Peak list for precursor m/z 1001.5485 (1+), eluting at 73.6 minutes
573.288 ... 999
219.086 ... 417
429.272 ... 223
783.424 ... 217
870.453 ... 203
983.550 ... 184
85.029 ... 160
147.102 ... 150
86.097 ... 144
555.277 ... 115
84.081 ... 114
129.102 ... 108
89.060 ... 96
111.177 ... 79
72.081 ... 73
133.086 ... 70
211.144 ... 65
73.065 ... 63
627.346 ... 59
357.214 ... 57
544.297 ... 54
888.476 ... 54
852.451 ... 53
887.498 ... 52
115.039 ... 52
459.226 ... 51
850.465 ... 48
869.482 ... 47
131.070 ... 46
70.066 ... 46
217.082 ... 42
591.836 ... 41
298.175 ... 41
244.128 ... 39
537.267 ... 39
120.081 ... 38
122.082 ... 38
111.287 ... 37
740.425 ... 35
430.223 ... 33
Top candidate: KDITDPLSL
Est. probability: 99%
Other contenders: none close
Modifications: none | Molecular formula: C44H76N10O16 | Precursor error: -2.8 ppm | Protein match: 7SK snRNA methylphosphate capping enzyme (MEPCE, Q7L2J0) | Residues: 233-241 | Residues the ladder does not order: K1-D2, P6-L7
Peak identities: 573.288 is b5; 429.272 is y4; 783.424 is b7; 870.453 is b8; 983.550 is precursor-H2O; 86.097 is imm(L/I); 555.277 is b5-H2O; 84.081 is imm(K-NH3); 211.144 is internal PL; 357.214 is b3; 544.297 is y5; 852.451 is b8-H2O; 70.066 is imm(P); 217.082 is internal TD; 298.175 is internal PLS; 244.128 is b2; 740.425 is y7-H2O

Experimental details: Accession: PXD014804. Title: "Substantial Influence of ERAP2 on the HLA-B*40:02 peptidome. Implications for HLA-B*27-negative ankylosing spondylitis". The sample derives from Homo sapiens. Experimental condition: strain: HMy2.C1R transfected with HLA-B*40:02; material: B lymphoblastoid cells; extract: HLA class I-bound peptides (W6/32 immunoaffinity, acid elution). The workflow contained no protease digestion step. The peptide ions were fragmented by HCD; the mass spectrometer was Q Exactive.